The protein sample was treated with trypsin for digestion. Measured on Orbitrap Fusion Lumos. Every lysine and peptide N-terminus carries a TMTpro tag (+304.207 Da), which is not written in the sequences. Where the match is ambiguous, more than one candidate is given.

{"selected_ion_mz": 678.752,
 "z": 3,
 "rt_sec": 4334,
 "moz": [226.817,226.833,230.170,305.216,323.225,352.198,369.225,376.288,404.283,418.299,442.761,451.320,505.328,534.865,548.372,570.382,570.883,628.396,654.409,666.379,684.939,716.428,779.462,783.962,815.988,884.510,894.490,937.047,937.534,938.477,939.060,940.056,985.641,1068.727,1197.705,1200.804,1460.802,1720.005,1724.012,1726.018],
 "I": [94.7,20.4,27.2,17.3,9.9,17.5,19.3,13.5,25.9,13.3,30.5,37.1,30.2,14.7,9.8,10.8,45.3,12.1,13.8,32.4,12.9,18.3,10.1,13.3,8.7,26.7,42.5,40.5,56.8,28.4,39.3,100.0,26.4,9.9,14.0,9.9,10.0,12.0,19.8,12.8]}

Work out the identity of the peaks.
ion	m/z
y1+ +K	451.320
y5++	570.883
y6++ +N[Deamidated]	628.396
y7++ +L	684.939
y9++ +FD	815.988
b1+ +V	404.283
b3+ +FD	666.379
b4+ +L	779.462
b5+ +N[Deamidated]	894.490
b9-NH3++	783.962
a1+	376.288
cleaved tag	305.216

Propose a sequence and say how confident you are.
VFDLN[Deamidated]GISKK
Chance of being right: 99%
Also possible: none

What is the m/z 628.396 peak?
Ion y6++ is the peak at m/z 628.396: the last 6 residues (NGISKK), charge 2+.

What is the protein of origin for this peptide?
Putative secreted protein (Bd0993, Q6MP71), residues 178 to 187.

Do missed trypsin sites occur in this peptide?
1, after K9.